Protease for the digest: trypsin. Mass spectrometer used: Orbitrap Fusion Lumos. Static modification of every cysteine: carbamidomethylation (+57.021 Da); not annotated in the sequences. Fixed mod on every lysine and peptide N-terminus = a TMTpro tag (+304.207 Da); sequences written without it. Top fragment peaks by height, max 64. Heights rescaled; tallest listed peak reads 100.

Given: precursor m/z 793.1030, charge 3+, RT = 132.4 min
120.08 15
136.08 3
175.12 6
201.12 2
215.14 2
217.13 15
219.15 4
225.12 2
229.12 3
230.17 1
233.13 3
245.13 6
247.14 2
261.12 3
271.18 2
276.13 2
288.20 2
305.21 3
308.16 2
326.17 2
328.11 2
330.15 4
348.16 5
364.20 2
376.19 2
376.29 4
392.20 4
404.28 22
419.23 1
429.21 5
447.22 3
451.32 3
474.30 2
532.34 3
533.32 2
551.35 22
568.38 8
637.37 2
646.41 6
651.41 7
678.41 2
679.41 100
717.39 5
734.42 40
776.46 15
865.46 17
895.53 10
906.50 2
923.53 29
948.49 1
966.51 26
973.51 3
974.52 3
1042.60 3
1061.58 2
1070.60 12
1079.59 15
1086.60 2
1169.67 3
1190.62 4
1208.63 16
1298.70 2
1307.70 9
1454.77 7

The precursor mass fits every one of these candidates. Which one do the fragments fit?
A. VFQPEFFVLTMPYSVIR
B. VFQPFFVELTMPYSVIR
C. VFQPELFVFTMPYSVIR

Final answer: B, VFQPFFVELTMPYSVIR. b and y ions matched in the spectrum: 13 for A, 19 for B and 11 for C.

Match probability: 0.99
Annotation: 120.08 [F immonium], 136.08 [Y immonium], 175.12 [y1], 201.12 [internal VE-CO], 215.14 [internal LT], 217.13 [internal PF-CO], 219.15 [internal FV-CO], 229.12 [internal VE], 233.13 [internal PY-CO], 245.13 [internal PF], 247.14 [internal FV], 261.12 [internal PY], 271.18 [y2-NH3], 276.13 [internal FQ], 288.20 [y2], 305.21 [whole tag], 330.15 [internal TMP], 348.16 [internal PYS], 376.19 [internal FVE], 376.29 [a1], 392.20 [internal PFF], 404.28 [b1], 447.22 [internal PYSV], 474.30 [y4], 551.35 [b2], 637.37 [y5], 651.41 [a3], 679.41 [b3], 717.39 [y6-NH3], 734.42 [y6], 776.46 [b4], 865.46 [y7], 895.53 [a5], 906.50 [b5-NH3], 923.53 [b5], 948.49 [y8-H2O], 966.51 [y8], 1042.60 [a6], 1061.58 [y9-H2O], 1070.60 [b6], 1079.59 [y9], 1169.67 [b7], 1190.62 [y10-H2O], 1208.63 [y10], 1298.70 [b8], 1307.70 [y11], 1454.77 [y12]